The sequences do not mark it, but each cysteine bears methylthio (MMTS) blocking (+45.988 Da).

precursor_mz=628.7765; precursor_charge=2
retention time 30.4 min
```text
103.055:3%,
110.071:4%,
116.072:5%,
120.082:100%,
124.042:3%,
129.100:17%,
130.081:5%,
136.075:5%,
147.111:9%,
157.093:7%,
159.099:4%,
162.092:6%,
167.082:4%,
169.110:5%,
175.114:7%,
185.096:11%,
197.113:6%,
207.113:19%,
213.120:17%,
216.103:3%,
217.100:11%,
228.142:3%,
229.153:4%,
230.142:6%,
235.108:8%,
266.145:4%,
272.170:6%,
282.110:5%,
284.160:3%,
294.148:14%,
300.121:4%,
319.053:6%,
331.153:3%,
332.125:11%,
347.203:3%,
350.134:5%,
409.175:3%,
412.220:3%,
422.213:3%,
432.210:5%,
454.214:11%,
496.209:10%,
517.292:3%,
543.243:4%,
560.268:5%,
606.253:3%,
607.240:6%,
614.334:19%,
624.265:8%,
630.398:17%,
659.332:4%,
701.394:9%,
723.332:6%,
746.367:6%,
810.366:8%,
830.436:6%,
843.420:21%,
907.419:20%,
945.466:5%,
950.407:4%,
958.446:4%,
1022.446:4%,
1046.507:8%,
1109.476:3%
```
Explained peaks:
120.082 → Imm-F
147.111 → y1
207.113 → a2
217.100 → b2-H2O
235.108 → b2
282.110 → int. SDP-H2O
284.160 → int. PSV
294.148 → y2
300.121 → int. SDP
332.125 → b3-H2O
350.134 → b3
409.175 → y3
412.220 → int. PSVQ
422.213 → y8-CH4SO++
432.210 → y4-CH4SO
454.214 → y8++
496.209 → y4
560.268 → y5-CH4SO
606.253 → y5-H2O
607.240 → y5-NH3
624.265 → y5
659.332 → y6-CH4SO
723.332 → y6
746.367 → y7-CH4SO
810.366 → y7
843.420 → y8-CH4SO
907.419 → y8
958.446 → y9-CH4SO
1022.446 → y9
1109.476 → y10
Proposed peptide: FSDPSVQSDM[Oxidation]K (0.99)
Modified residues: oxidation on M10
Monoisotopic mass: 1255.5391 Da
Precursor mass error: -0.5 ppm
Intensity explained: 59%
Cleavages seen: 10 of 10
Precursor neutral mass: 1255.538 Da
Order taken from the database: none

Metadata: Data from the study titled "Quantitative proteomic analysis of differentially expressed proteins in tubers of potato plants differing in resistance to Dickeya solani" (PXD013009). organism=Solanum tuberosum. Recorded for this sample: material: tuber tissue. The digestion used trypsin. The instrument used was Q Exactive.